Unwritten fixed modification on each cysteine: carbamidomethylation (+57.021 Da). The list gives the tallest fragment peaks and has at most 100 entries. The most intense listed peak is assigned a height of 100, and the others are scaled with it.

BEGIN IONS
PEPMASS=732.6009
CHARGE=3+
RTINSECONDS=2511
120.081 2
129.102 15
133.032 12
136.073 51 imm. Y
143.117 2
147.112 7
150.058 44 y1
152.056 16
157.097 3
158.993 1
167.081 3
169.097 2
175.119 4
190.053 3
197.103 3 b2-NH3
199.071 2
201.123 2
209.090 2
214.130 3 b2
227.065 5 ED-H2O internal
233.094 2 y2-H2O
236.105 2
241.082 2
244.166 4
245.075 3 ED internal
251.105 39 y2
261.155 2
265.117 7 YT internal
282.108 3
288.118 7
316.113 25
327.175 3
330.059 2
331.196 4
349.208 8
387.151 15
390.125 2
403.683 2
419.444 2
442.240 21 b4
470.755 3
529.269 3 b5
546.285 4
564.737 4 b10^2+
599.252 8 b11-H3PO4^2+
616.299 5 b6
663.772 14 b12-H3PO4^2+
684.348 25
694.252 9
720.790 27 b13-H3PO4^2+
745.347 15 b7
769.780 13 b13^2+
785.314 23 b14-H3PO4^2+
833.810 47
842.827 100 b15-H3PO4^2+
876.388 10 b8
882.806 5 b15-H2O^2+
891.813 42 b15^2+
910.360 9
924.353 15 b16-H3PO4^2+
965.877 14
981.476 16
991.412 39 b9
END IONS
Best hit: GRLDSSEMDHS(ph)ENEDYTM
Assignment confidence: almost certain, 99%
PTMs: phosphorylation on S11 | Chemical formula: C83H127N24O40PS2 | Intensity explained: 63% | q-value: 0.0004 | Protein's organism: Homo sapiens | Residues the ladder does not order: G1-R2, L3-D4, S11-N13, E14-D15

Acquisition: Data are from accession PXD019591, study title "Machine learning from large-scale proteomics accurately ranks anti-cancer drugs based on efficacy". Species of origin: Homo sapiens. The sample: material: cancer cell line. Protease for the digest: trypsin. Data were collected on Q Exactive Plus.